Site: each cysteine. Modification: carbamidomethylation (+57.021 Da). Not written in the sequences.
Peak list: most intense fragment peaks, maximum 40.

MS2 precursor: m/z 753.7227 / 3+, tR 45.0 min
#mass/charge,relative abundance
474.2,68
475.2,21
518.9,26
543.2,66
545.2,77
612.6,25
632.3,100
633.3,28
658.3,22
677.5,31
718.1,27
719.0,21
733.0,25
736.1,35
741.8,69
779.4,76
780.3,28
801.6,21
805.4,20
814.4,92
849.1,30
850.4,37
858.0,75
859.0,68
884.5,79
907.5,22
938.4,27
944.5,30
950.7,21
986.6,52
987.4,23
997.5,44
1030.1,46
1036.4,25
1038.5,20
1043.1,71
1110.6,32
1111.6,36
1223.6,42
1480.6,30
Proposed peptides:
1) SLGN(deam)GIDPLEIIEQFSADALR, probability 0.85
Modifications: deamidation on N4 | Chemical formula: C99H159N25O35 | Share of listed intensity explained: 73% | Bonds covered: 14 of 20 | Order not fixed by the main ion series: S1-L2, G3-I6, P8-E10
Peak annotations: y4 = 474.2; y4 13C = 475.2; y9++ = 518.9; b6 = 543.2; y5 = 545.2; b12++ = 612.6; y6 = 632.3; y6 13C = 633.3; b7 = 658.3; y7 = 779.4; y7 13C = 780.3; y14++ = 801.6; b15-H2O++ = 805.4; b15++ = 814.4; b16-H2O++ = 849.1; b16++ = 858.0; b17-H2O++ = 884.5; y8 = 907.5; b18++ = 950.7; b19++ = 986.6; b10 = 997.5; y19++ = 1030.1; y9 = 1036.4; b20++ = 1043.1; b11 = 1110.6; b12 = 1223.6; b14 = 1480.6

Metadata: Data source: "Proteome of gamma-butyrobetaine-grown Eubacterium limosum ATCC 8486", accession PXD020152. The sample analysed here came from Eubacterium limosum. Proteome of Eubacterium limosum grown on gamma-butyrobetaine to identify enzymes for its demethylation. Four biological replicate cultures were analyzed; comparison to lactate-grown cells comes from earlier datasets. Sample details: strain: ATCC 8486; genome: CP019962.1; material: cells; treatment: gamma-butyrobetaine as growth substrate; dose: 50 mM; medium: defined anaerobic low salt medium. Protease: trypsin. Analysis was carried out on Orbitrap Fusion. Fragments were measured at unit resolution, so match them within 0.5 m/z.